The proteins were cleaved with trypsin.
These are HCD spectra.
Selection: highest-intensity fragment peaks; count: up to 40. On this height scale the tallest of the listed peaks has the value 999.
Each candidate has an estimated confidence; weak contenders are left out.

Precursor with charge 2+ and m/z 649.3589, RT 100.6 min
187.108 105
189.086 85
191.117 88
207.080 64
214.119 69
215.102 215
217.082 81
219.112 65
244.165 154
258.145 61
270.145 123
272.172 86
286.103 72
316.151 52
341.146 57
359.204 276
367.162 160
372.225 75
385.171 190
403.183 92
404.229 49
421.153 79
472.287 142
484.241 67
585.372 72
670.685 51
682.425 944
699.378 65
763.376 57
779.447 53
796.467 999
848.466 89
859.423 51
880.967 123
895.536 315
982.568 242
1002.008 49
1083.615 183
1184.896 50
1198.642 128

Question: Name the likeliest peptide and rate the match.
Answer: VDTSVNPLLSPR
Confidence: 0.99

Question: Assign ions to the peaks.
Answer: 187.108: a2; 189.086: int TS; 214.119: int VN; 215.102: b2; 217.082: int DT; 272.172: y2; 316.151: b3; 359.204: y3; 385.171: b4-H2O; 403.183: b4; 472.287: y4; 484.241: b5-H2O; 585.372: y5; 682.425: y6; 779.447: y7-NH3; 796.467: y7; 895.536: y8; 982.568: y9; 1083.615: y10; 1198.642: y11

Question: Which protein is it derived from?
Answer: ATP synthase gamma chain (atpG, Q8KAW9), residues 60 to 71.